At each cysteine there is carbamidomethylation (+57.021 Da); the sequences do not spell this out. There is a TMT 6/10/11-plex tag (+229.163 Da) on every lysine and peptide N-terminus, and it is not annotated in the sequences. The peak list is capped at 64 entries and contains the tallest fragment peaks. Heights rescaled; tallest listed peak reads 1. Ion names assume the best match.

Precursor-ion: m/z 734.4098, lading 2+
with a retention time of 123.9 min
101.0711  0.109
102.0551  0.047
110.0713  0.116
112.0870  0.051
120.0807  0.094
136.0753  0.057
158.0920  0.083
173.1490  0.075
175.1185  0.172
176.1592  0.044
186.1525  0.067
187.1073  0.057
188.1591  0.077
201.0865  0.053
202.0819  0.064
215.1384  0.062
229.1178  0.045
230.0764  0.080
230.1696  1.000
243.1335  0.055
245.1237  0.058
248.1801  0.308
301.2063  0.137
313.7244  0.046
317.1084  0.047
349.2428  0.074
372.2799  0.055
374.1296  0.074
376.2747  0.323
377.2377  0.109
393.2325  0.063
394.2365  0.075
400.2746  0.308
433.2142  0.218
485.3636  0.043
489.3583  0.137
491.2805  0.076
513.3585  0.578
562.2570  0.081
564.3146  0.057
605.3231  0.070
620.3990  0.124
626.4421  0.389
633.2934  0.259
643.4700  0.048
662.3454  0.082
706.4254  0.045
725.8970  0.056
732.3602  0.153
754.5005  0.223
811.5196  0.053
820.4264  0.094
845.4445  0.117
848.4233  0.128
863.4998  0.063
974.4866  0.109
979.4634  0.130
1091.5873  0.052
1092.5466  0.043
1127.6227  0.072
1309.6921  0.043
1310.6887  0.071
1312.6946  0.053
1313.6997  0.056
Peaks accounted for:
ion	m/z
immonium F	120.08
intact tag	230.17
a1	349.24
y1	376.27
b1	377.24
y2	489.36
b2	491.28
b3	605.32
y3	620.40
b4	662.35
parent-NH3++	725.90
a5	820.43
b5	848.42
y5	863.50
b6	979.46
y7	1091.59
b7	1092.55
Match: FNNGWMIK (prob. 99%)
Modified residues: only the fixed ones; Monoisotopic mass: 1466.8110 Da; Precursor error: -4.0 ppm; Cleavages seen: 7 of 7; Organism: Mus musculus; Residues the ladder does not order: none

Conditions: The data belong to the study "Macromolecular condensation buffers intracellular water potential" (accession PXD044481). The sample derives from Mus musculus. Protein cleavage by trypsin. Run on Q Exactive, fragmented with HCD.